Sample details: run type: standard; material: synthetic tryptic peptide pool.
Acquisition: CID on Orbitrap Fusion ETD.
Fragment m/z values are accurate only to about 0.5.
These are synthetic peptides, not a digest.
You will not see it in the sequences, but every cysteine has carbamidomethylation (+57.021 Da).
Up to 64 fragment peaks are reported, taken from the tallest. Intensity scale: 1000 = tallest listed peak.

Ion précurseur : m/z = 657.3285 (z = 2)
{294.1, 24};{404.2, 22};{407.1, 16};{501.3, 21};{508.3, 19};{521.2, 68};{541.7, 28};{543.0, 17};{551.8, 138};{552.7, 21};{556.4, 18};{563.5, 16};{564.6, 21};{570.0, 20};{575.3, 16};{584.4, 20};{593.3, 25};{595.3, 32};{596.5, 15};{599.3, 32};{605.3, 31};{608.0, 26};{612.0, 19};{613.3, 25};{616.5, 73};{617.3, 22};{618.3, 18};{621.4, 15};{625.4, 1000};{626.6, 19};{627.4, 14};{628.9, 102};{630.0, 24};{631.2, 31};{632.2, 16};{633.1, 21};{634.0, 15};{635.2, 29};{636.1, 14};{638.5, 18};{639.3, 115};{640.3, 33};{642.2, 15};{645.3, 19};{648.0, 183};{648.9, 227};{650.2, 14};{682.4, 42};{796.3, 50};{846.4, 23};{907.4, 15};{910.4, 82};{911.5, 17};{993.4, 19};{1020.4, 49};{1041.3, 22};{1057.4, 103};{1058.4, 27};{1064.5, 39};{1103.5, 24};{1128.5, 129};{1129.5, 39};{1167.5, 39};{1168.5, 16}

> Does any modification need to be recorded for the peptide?
Yes. To be listed: oxidation on M11.

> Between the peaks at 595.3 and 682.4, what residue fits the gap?
The residue matching the gap of 87.1 is serine (S), residue mass 87.0.

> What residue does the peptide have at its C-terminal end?
Residue: lysine (K).

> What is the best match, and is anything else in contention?
1. GKAFNNSSTLM(+15.99)K, probability 99%

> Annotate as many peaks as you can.
y2 294.1 | y5 595.3 | y6 682.4 | y7 796.3 | y8 910.4 | y9 1057.4 | y10 1128.5 | y11^2 628.9 | b4 404.2 | b9 907.4 | b10 1020.4 | b11 1167.5 | p-H2O^2 648.0 | y8 M+1 911.5 | y9 M+1 1058.4 | y10 M+1 1129.5 | b11 M+1 1168.5

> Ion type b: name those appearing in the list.
b4, b9, b10 and b11.

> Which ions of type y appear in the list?
y2, y5, y6, y7, y8, y9, y10 and y11.

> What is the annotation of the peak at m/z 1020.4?
m/z 1020.4 is assigned as b10, that is, the first 10 residues (GKAFNNSSTL), charge 1+.